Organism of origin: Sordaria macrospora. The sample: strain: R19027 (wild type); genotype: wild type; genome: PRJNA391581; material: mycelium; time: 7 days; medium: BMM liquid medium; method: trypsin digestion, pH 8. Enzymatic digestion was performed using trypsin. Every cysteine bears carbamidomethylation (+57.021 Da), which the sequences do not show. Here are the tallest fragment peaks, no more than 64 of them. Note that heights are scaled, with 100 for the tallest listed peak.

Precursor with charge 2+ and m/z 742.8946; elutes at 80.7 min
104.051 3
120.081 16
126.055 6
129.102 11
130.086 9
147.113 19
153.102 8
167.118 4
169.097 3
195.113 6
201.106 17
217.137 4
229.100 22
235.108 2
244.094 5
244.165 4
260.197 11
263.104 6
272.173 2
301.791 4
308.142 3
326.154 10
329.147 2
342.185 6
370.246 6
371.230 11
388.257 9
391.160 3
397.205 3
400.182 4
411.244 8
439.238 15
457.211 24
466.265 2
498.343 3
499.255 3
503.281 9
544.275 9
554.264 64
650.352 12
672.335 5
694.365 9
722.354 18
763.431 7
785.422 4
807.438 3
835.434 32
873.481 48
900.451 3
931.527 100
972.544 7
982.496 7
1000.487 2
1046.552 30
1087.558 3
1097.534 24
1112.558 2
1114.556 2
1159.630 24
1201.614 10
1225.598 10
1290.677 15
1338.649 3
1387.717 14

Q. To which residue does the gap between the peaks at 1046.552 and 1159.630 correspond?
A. For a gap of 113.078, the match is leucine or isoleucine (L/I), with residue mass 113.084.

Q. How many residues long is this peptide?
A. The peptide is 13 residues long.

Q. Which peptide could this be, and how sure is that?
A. PPMIDPALFDQLK
Confidence: almost certain, 99%

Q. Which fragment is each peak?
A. 931.527 (y8), 554.264 (b5), 835.434 (b8), 1046.552 (y9), 1159.630 (y10), 457.211 (internal PMID), 1097.534 (b10), 229.100 (internal PM), 147.113 (y1), 722.354 (b7), 201.106 (internal PM-CO), 120.081 (immonium F), 439.238 (b4), 1290.677 (y11), 1387.717 (y12), 650.352 (y5), 260.197 (y2), 129.102 (y1-H2O), 371.230 (y3-NH3), 326.154 (b3), 1225.598 (b11), 694.365 (y12^2+), 388.257 (y3), 130.086 (y1-NH3), 503.281 (y4), 544.275 (internal PALFD), 411.244 (a4), 763.431 (y6), 982.496 (b9), 342.185 (internal PMI), 370.246 (y3-H2O), 263.104 (internal FD), 195.113 (b2), 244.094 (internal DQ), 672.335 (internal PALFDQ), 167.118 (a2), 104.051 (immonium M), 391.160 (internal FDQ), 807.438 (a8), 397.205 (internal IDPA), 308.142 (b3-H2O), 169.097 (internal PA), 466.265 (y8^2+), 235.108 (internal FD-CO)

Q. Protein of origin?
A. Translin (SMACR_06546, A0A8S8ZUJ5), residues 3 to 15.

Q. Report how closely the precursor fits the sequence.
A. The mass error is +0.1 ppm, as the calculated m/z is 742.8945.